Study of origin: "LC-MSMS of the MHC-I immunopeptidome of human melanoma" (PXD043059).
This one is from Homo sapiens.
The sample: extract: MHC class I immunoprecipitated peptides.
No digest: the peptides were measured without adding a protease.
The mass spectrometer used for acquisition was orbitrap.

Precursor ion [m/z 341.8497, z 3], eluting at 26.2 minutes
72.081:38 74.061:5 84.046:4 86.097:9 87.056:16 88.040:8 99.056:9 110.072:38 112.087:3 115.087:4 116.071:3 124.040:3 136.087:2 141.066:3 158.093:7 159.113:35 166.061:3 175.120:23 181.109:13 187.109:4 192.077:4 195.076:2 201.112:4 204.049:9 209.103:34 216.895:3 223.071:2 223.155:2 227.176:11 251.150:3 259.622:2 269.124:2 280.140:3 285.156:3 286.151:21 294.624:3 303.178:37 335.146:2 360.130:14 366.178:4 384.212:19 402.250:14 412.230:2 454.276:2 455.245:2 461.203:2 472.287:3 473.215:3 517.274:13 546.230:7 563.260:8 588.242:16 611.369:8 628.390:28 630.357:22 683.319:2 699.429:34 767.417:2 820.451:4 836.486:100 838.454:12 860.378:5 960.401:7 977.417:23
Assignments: 175.120 -> y(1); 303.178 -> y(2); 402.250 -> y(3); 517.274 -> y(4); 630.357 -> y(5); 767.417 -> y(6); 384.212 -> y(6) 2+; 838.454 -> y(7); 455.245 -> y(8) 2+; 286.151 -> y(2)-NH3; 820.451 -> y(7)-H2O; 87.056 -> a(1); 158.093 -> a(2); 280.140 -> internal-AAH; 366.178 -> internal-HLD; 72.081 -> Imm-V; 84.046 -> Imm-Q-NH3; 86.097 -> Imm-L/I; 88.040 -> Imm-D; 110.072 -> Imm-H; 112.087 -> Imm-R-NH3
Putative peptide: NAAHLDVQR
Estimated probability: 99%
Next best: none found
Modified residues: none
Intensity explained: 41%
Bonds covered: 8 of 8
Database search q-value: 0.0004
Species: Homo sapiens
Measured neutral mass: 1022.527 Da